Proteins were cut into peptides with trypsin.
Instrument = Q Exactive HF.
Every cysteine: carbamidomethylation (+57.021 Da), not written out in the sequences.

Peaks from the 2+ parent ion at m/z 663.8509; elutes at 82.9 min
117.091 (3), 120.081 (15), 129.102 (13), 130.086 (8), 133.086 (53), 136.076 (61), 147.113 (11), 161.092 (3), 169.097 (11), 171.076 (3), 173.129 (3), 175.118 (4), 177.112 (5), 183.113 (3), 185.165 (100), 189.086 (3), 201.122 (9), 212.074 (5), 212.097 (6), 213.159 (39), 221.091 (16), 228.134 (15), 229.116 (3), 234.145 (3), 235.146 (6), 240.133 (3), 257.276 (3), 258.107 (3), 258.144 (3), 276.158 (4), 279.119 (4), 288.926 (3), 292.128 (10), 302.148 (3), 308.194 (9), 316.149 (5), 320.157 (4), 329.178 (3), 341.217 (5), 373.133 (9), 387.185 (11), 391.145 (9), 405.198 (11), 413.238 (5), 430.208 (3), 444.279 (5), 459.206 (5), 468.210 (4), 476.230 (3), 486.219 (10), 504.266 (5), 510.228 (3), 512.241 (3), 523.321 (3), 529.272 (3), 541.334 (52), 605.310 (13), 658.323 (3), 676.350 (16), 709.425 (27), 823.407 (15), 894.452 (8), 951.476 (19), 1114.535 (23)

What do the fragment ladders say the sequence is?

The 2+ precursor ion, m/z 663.8509, has neutral mass 1325.687 Da.

y series read C-terminus first; origin at water plus a proton (19.018):
y1 147.113: +128.095 = K
y2 276.158: +129.045 = E
y3 405.198: +129.040 = E
y4 504.266: +99.068 = V
y5 605.310: +101.044 = T
y6 676.350: +71.040 = A
y8 894.452: +218.102 = perhaps A + F (order unknown)
y9 951.476: +57.024 = G
y10 1114.535: +163.059 = Y
From the end of the y ladder to the whole peptide (MH+): 212.16 = perhaps L/I + V (order unknown)

So far the sequence reads [212.16 Da]YG[218.102 Da]ATVEEK, with masses in place of the unread parts.

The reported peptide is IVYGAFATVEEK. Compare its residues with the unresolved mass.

212.16 = IV (calculated 212.152)
218.102 = AF (calculated 218.106)
The peptide's calculated mass is 1325.687 Da.

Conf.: 99%
Identified fragments: Imm-F 120.08, y1-H2O 129.10, y1-NH3 130.09, Imm-Y 136.08, y1 147.11, int TV-CO 173.13, int TV-H2O 183.11, a2 185.17, int TV 201.12, b2 213.16, int YG 221.09, int VE 229.12, y2-H2O 258.14, y2 276.16, int YGA 292.13, int VYG 320.16, y3-H2O 387.19, y3 405.20, int TVEE 459.21, y4 504.27, y5 605.31, y6 676.35, y8 894.45, y9 951.48, y10 1114.54